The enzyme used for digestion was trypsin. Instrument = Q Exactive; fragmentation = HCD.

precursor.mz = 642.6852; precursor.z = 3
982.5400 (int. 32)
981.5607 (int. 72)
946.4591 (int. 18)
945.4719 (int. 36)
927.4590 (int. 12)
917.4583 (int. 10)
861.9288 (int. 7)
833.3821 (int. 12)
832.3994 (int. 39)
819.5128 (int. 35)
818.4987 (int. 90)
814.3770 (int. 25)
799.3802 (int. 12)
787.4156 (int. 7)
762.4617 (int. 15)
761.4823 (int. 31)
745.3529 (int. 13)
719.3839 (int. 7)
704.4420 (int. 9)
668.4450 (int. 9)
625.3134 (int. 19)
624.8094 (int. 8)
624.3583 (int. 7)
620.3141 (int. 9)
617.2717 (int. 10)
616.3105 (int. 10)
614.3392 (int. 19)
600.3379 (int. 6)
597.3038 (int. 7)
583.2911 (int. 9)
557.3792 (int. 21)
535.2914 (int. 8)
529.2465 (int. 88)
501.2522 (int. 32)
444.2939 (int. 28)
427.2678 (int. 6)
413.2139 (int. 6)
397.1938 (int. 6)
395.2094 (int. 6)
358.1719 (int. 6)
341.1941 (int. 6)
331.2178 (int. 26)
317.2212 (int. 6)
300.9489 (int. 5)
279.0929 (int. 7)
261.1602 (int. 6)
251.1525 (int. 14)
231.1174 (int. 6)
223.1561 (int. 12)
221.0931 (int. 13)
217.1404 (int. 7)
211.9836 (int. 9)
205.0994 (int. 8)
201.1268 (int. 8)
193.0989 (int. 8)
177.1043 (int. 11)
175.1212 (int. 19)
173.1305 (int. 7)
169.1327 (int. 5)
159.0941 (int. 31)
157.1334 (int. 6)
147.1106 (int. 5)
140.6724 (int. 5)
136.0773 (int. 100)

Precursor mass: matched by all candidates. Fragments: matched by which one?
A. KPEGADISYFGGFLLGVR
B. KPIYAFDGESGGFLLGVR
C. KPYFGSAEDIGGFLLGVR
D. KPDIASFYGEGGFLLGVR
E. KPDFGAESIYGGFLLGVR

E fits best. Matches (b and y ions) = 6 for A, 6 for B, 6 for C, 6 for D and 11 for E.

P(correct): 99%
Annotation: imm Y at 136.0773, y8 at 818.4987, y9 at 981.5607, b8 at 832.3994, b9 at 945.4719, y4 at 444.2939, b8-H2O at 814.3770, y5 at 557.3792, y1 at 175.1212, int YG at 221.0931, b7 at 745.3529, b9-H2O at 927.4590, int FG-CO at 177.1043, b6 at 616.3105, y6 at 704.4420, b11 2+ at 583.2911, int FG at 205.0994, int YG-CO at 193.0989, y4-NH3 at 427.2678, int FL at 261.1602